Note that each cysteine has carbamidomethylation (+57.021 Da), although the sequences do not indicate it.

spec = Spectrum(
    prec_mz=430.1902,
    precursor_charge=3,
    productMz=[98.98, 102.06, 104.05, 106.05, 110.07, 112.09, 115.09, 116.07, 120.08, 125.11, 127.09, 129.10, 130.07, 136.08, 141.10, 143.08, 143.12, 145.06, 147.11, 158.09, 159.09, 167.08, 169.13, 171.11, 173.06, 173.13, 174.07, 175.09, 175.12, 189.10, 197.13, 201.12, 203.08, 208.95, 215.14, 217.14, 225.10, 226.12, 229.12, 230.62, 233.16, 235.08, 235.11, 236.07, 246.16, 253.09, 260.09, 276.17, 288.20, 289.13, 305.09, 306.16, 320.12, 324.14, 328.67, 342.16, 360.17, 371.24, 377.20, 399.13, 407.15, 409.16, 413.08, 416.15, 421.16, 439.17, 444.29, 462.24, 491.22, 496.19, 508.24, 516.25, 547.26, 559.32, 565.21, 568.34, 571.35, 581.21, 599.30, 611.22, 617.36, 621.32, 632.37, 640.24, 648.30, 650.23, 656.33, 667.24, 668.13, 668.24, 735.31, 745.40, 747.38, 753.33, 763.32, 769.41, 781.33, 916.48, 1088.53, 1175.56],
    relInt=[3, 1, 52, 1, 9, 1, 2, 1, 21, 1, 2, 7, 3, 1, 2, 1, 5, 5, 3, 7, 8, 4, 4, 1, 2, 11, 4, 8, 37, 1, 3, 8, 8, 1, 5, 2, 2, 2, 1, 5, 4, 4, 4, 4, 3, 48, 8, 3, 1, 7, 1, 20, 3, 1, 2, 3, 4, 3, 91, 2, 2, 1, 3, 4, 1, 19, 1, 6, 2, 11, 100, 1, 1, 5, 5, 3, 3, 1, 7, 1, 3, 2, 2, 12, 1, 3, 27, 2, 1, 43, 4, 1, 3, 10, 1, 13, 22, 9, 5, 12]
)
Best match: DHWGN(deam)GLMAMR 0.99
Molecular formula: C54H81N17O16S2 | Precursor mass error: -0.1 ppm | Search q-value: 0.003 | Protein: Ferritin (NEMVEDRAFT_v1g208427, A7S8I5) | Residues: 164-174 | Organism: Nematostella vectensis
Assignments:
508.24,y4
377.20,y3
104.05,imm. M
253.09,b2
668.24,b6
175.12,y1
781.33,b7
306.16,y2
439.17,b3
640.24,a6
496.19,b4
753.33,a7
110.07,imm. H
203.08,int MA
175.09,int MA-CO
159.09,imm. W
289.13,y2-NH3
158.09,y1-NH3
143.12,int GL-CO
145.06,int GN(deam)-CO
360.17,y3-NH3
235.08,b2-H2O
416.15,int WGN(deam)G
650.23,b6-H2O
173.06,int GN(deam)
225.10,a2
621.32,y5
611.22,b5
189.10,y3 2+
421.16,b3-H2O
763.32,b7-H2O
112.09,imm. R-NH3
171.11,int GL
324.14,int HW

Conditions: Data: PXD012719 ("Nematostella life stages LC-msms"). The origin of the sample is Nematostella vectensis. Protease used: trypsin. Instrument: Q Exactive. Where isotope peaks gave a fragment's charge, it was converted to its singly charged m/z.